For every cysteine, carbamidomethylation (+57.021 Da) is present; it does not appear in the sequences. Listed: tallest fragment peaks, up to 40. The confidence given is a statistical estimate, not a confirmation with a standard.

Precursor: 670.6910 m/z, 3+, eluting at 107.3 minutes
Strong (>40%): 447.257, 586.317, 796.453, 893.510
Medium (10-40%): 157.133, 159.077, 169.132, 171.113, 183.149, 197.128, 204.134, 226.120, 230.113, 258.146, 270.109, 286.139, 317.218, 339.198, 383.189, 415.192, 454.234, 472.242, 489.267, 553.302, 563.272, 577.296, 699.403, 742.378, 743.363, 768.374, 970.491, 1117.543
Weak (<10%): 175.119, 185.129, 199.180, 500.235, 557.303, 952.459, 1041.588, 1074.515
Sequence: LNKEAEGLDFPPLPGDLGK, probability 0.99
Mods: none | Molecular formula: C91H144N22O29 | Monoisotopic mass: 2009.0470 Da | Explained intensity: 69% | Backbone bonds with an ion: 9 of 18 | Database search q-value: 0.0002 | Order taken from the database: L1-G7, L8-D9, G15-D16, G18-K19
Ions assigned: [(586.317, "y6"), (447.257, "y9(2+)"), (893.510, "y9"), (796.453, "y8"), (970.491, "b9"), (171.113, "int GL"), (286.139, "int GLD"), (270.109, "int PGD"), (317.218, "y3"), (204.134, "y2"), (1117.543, "b10"), (577.296, "int PPLPGD"), (472.242, "y5-NH3"), (383.189, "int LPGD"), (699.403, "y7"), (742.378, "b7"), (489.267, "y5"), (339.198, "b3-NH3"), (258.146, "int KE"), (952.459, "b9-H2O")]

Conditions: Taxonomy: Cupriavidus metallidurans CH34. Recorded for this sample: medium: Tris-buffered mineral salt medium with sodium gluconate. Proteins were cut into peptides with trypsin. MS2 spectra: HCD, acquired on Orbitrap Exploris 480.